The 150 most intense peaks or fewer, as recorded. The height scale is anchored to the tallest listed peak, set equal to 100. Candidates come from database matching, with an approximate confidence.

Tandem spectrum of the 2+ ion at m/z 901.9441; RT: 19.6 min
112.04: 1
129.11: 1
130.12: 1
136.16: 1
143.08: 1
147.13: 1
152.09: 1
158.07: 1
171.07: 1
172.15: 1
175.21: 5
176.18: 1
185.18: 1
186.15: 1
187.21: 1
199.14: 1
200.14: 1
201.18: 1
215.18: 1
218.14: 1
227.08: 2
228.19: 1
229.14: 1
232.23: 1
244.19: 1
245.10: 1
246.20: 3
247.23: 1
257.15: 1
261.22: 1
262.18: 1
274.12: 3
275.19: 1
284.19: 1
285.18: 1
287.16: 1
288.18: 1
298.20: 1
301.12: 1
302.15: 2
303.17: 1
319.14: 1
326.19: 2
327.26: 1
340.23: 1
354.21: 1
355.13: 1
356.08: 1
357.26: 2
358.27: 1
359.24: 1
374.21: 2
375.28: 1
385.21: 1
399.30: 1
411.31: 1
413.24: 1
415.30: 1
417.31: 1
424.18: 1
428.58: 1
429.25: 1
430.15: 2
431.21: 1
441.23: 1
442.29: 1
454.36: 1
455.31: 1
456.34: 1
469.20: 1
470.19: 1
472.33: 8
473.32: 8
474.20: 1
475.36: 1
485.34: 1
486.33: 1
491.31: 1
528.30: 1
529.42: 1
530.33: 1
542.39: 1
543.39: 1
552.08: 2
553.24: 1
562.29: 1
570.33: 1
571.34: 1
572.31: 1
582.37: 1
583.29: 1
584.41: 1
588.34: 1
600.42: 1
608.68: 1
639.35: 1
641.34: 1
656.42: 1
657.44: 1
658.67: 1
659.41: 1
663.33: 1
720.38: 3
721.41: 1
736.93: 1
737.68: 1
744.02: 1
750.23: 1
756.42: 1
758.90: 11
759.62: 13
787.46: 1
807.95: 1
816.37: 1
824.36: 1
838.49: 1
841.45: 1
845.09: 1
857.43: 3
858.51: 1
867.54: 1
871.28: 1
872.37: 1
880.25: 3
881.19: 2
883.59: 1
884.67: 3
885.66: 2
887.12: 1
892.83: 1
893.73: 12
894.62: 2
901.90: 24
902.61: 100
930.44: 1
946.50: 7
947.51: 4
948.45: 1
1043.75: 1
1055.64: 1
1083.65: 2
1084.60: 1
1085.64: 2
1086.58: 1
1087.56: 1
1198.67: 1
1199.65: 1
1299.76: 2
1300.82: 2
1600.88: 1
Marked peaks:
* 172.15 = b2
* 175.21 = y1
* 257.15 = y2-NH3
* 274.12 = y2
* 287.16 = b3
* 356.08 = b4-H2O
* 357.26 = b4-NH3
* 374.21 = b4
* 429.25 = b8(2+)
* 469.20 = b5-H2O
* 470.19 = b5-NH3
* 473.32 = y4-H2O
* 474.20 = y4-H2O+i
* 491.31 = y4
* 552.08 = y10(2+)
* 562.29 = y5
* 570.33 = b6-H2O
* 571.34 = b6-NH3
* 572.31 = b6-NH3+i
* 588.34 = b6
* 663.33 = y6
* 720.38 = y7
* 721.41 = y7+i
* 758.90 = y14(2+)
* 857.43 = b8
* 858.51 = b8+i
* 946.50 = y9
* 947.51 = y9+i
* 1083.65 = b10
* 1085.64 = y10-NH3
* 1086.58 = y10-NH3+i
* 1198.67 = y11-NH3
* 1199.65 = y11-NH3+i
* 1299.76 = y12-NH3
* 1300.82 = y12-NH3+i
Putative peptide: NGDSLTLRPEGTAGC[Carbamidomethyl]VR, very strong, 99%
Chemical formula: C72H123N25O27S; Calculated monoisotopic mass: 1801.8741 Da; Explained intensity: 22%; Bond coverage: 12 of 16; Observed mass: 1801.874 Da; Stretches of unproven order: N1-G2, L5-T6, P9-E10, G14-C15

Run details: The sample was sourced from Escherichia coli. Conditions of this sample: material: cell pellet; medium: Mueller-Hinton II broth; time: overnight culture. Digested with trypsin. Fragmentation by HCD; spectra measured on Orbitrap Fusion Lumos. The fragment scans are low resolution (about ±0.5 m/z).